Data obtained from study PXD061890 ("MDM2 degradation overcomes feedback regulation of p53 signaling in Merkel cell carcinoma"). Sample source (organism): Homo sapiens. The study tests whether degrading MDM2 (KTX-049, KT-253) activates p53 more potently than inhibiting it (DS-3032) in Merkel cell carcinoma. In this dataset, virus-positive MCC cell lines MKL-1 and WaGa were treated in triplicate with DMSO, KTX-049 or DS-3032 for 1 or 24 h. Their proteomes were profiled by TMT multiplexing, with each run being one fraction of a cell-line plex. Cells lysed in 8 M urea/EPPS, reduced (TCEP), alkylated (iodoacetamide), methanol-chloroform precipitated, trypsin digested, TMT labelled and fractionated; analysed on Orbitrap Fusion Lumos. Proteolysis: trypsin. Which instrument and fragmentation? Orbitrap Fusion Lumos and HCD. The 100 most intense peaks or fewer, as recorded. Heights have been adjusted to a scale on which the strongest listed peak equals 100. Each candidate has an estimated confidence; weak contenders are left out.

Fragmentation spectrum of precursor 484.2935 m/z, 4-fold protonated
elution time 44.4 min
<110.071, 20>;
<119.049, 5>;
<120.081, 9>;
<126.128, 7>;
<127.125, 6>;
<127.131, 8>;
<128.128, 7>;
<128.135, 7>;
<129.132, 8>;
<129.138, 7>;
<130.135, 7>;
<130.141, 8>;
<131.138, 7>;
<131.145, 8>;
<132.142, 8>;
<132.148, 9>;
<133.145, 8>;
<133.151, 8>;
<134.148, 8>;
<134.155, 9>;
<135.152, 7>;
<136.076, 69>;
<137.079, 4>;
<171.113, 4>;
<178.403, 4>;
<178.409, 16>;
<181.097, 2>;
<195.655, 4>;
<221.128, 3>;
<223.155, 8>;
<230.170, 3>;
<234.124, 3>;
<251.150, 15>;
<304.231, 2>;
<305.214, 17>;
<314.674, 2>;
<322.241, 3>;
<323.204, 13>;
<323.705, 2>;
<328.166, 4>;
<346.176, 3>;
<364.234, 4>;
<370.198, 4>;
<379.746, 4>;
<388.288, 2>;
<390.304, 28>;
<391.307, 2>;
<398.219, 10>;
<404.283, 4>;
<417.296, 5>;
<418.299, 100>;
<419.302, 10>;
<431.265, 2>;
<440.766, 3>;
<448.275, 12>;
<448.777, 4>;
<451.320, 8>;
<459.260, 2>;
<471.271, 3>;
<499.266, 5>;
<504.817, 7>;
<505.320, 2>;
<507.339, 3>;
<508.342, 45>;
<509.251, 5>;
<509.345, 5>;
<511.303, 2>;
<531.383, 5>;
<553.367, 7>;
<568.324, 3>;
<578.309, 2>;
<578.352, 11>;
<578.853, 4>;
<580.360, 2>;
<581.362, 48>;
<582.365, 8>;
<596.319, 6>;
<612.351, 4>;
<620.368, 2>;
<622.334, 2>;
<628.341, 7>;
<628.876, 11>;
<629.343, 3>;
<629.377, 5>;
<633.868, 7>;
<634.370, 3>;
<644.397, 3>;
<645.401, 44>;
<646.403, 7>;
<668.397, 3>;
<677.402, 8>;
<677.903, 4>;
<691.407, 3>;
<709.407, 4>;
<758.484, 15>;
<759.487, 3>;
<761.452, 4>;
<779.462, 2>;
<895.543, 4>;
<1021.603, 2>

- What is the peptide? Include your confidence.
  [TMTpro]-IYPTFLHLHGK[TMTpro]
Chance of being right: 99%
Lower-ranked matches: none close

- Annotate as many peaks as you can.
  110.071 = immonium H, 120.081 = immonium F, 126.128 = reporter ion, 127.125 = reporter ion, 127.131 = reporter ion, 128.128 = reporter ion, 128.135 = reporter ion, 129.132 = reporter ion, 129.138 = reporter ion, 130.135 = reporter ion, 130.141 = reporter ion, 131.138 = reporter ion, 131.145 = reporter ion, 132.142 = reporter ion, 132.148 = reporter ion, 133.145 = reporter ion, 133.151 = reporter ion, 134.148 = reporter ion, 134.155 = reporter ion, 135.152 = reporter ion, 136.076 = immonium Y, 137.079 = immonium Y M+1, 223.155 = int LH-CO, 251.150 = int LH, 305.214 = tag ion, 323.204 = y3 2+, 323.705 = y3 2+ M+1, 328.166 = int PTF-H2O, 346.176 = int PTF, 364.234 = int LHL, 379.746 = y4 2+, 390.304 = a1, 391.307 = a1 M+1, 398.219 = int FLH, 418.299 = b1, 419.302 = b1 M+1, 448.275 = y5 2+, 448.777 = y5 2+ M+1, 451.320 = y1, 459.260 = int PTFL, 499.266 = int TFLH, 504.817 = y6 2+, 505.320 = y6 2+ M+1, 508.342 = y2, 509.345 = y2 M+1, 511.303 = int FLHL, 553.367 = a2, 578.352 = y7 2+, 578.853 = y7 2+ M+1, 581.362 = b2, 582.365 = b2 M+1, 596.319 = int PTFLH, 620.368 = y8-NH3 2+, 628.876 = y8 2+, 629.377 = y8 2+ M+1, 645.401 = y3, 646.403 = y3 M+1, 668.397 = y9-H2O 2+, 677.402 = y9 2+, 677.903 = y9 2+ M+1, 709.407 = int PTFLHL, 758.484 = y4, 759.487 = y4 M+1, 761.452 = b4-H2O, 779.462 = b4, 895.543 = y5, 1021.603 = b6-H2O

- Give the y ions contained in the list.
  y1, y2, y3, y4, y5, y6, y7, y8 and y9.

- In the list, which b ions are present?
  b1, b2 and b4.